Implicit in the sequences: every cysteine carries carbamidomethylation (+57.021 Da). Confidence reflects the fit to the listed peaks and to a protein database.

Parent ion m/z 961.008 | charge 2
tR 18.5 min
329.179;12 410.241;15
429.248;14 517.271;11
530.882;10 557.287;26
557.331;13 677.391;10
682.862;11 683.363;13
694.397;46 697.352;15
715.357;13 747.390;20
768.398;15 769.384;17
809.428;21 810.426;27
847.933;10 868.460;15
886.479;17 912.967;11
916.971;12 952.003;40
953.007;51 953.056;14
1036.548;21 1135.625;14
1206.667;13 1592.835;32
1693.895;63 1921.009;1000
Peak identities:
429.248 y4
557.331 y5 +K
694.397 y6 +H
809.428 y7 +D
1036.548 y9 +VQ
1135.625 y10 +V
1206.667 y11 +A
682.862 y13^2 +GT
747.390 y14^2 +E
1592.835 y15 +V
1693.895 y16 +T
329.179 b3 +VQT
557.287 b5 +VE
715.357 b7 +GT
410.241 b4-H2O
697.352 b7-H2O
768.398 b8-H2O
769.384 b8-NH3
952.003 prec-H2O^2
1921.009 prec
683.363 y13^2+i
Best hit: VQTVEGTAVVQDHKNPAK (99%)
PTMs: none
Chemical formula: C82H137N25O28
Calculated mass: 1920.0065 Da
Cleavages seen: 11 of 17
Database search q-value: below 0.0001
Residues the ladder does not order: V1-Q2, G6-T7, V10-Q11, N15-K18

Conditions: Protein cleavage by trypsin. Note that the instrument was timsTOF Pro.